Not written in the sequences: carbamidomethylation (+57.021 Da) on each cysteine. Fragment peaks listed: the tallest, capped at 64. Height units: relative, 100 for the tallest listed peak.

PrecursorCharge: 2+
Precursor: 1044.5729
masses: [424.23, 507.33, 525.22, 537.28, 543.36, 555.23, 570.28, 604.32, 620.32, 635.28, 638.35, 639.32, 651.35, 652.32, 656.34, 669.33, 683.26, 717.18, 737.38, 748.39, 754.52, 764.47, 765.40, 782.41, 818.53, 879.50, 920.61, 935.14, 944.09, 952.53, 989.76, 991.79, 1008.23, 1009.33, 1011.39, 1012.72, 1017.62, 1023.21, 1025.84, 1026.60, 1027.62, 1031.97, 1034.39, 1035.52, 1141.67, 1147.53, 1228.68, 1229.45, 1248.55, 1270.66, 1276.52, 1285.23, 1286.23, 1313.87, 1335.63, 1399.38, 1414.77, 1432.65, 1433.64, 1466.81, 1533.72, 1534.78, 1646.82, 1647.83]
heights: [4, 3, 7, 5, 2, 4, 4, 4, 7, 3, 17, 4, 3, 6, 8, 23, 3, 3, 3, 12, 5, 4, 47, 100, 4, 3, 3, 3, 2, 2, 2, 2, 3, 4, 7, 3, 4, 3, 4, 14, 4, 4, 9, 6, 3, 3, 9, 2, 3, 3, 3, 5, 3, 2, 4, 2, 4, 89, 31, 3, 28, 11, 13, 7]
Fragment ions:
m/z 604.32: y5
m/z 818.53: y7 +TL
m/z 1034.39: y9 +SE
m/z 1147.53: y10 +L
m/z 1248.55: y11 +T
m/z 1335.63: y12 +S
m/z 1432.65: y13 +P
m/z 1533.72: y14 +T
m/z 1646.82: y15 +L
m/z 952.53: y18^2 +GTV
m/z 555.23: b6
m/z 656.34: b7 +T
m/z 1141.67: b12
m/z 1270.66: b13 +E
m/z 1414.77: y13-H2O
m/z 424.23: b5-H2O
m/z 537.28: b6-H2O
m/z 638.35: b7-H2O
m/z 1466.81: b15-H2O
m/z 1026.60: a11
m/z 1433.64: y13 M+1
m/z 1534.78: y14 M+1
m/z 1647.83: y15 M+1
Peptide call: ALGTVLTPSTLSETLTEINK 99%
PTMs: none | Calculated monoisotopic mass: 2087.1362 Da | Precursor error: -2.4 ppm | Share of listed intensity explained: 46% | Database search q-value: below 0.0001 | Precursor neutral mass: 2087.131 Da

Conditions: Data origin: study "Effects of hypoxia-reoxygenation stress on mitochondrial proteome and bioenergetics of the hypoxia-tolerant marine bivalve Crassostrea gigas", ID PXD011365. Organism of origin: Magallana gigas. Experimental condition: material: gill mitochondria; extract: phosphoprotein-enriched mitochondrial proteins. Proteins were cut into peptides with trypsin. Fragment masses are of low resolution, good to about 0.5 m/z.